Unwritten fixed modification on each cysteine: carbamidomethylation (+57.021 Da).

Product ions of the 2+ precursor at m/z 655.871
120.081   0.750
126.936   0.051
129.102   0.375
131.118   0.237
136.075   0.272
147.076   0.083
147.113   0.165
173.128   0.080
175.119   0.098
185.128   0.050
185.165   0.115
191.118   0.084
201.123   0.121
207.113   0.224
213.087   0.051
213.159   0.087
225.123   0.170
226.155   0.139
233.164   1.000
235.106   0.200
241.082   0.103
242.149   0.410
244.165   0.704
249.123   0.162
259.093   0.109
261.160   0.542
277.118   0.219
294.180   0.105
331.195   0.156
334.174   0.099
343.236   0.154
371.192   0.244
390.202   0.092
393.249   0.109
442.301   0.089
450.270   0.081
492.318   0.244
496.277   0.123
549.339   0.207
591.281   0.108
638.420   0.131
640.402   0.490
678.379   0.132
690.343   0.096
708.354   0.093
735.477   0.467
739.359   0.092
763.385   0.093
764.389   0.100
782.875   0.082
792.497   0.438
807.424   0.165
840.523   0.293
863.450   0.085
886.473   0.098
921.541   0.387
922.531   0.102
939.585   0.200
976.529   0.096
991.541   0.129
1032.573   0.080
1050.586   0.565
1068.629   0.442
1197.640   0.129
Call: IFEEGPPVVVPK [99%]
Elemental formula: C63H99N13O17; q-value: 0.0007; Precursor neutral mass: 1309.727 Da; Stretches of unproven order: P7-V8
Identified fragments:
120.081 imm F
129.102 y1-H2O
147.113 y1
226.155 y2-H2O
233.164 a2
241.082 internal-EE-H2O
244.165 y2
249.123 internal-FE-CO
259.093 internal-EE
261.160 b2
277.118 internal-FE
294.180 internal-PPV
343.236 y3
390.202 b3
393.249 internal-PPVV
442.301 y4
492.318 internal-PPVVV
638.420 y6
735.477 y7
792.497 y8
921.541 y9
1032.573 y10-H2O
1050.586 y10
1197.640 y11

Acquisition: Digested with trypsin. Fragmentation mode: HCD.